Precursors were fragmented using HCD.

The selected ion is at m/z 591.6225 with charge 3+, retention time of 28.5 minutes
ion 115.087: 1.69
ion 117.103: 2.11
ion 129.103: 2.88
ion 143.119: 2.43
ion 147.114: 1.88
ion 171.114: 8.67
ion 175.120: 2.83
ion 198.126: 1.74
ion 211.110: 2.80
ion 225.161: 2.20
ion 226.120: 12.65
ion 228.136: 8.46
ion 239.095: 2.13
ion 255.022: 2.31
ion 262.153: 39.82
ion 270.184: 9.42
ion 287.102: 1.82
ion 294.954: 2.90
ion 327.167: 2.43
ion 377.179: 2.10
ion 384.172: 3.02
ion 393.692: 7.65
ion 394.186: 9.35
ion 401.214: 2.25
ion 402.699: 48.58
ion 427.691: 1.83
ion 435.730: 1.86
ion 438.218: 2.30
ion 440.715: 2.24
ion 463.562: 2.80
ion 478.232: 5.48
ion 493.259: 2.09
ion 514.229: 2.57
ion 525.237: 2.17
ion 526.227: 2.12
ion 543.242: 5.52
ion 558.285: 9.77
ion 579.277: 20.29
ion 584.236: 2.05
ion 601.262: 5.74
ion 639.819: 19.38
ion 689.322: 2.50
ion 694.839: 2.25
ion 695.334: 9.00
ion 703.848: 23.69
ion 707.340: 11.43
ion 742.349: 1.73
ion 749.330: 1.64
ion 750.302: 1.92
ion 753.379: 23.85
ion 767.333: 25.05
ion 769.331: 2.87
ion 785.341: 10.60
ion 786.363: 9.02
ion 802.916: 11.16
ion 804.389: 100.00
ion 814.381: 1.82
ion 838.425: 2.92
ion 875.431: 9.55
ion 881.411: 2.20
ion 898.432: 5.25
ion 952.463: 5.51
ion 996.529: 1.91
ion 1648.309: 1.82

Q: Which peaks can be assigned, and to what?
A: 175.12: y1 | 262.15: y2 | 377.18: y3 | 478.23: y4 | 579.28: y5 | 707.34: y6 | 804.39: y7 | 402.70: y7^2+ | 875.43: y8 | 438.22: y8^2+ | 228.14: b2 | 514.23: b5 | 601.26: b6 | 785.34: b8 | 898.43: b9 | 689.32: y6-18 | 393.69: y7-18^2+ | 394.19: y7-17^2+ | 211.11: b2-17 | 584.24: b6-17 | 767.33: b8-18 | 881.41: b9-17 | 198.13: int PQ-28 | 226.12: int PQ | 287.10: int NGD | 327.17: int PQT | 543.24: int PQTTD

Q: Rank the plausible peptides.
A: VQNGDSPSLAPQTTDSR
Posterior probability: 99%

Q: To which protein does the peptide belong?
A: Probable G-protein coupled receptor 156 (GPR156, Q8NFN8), residues 637 to 653.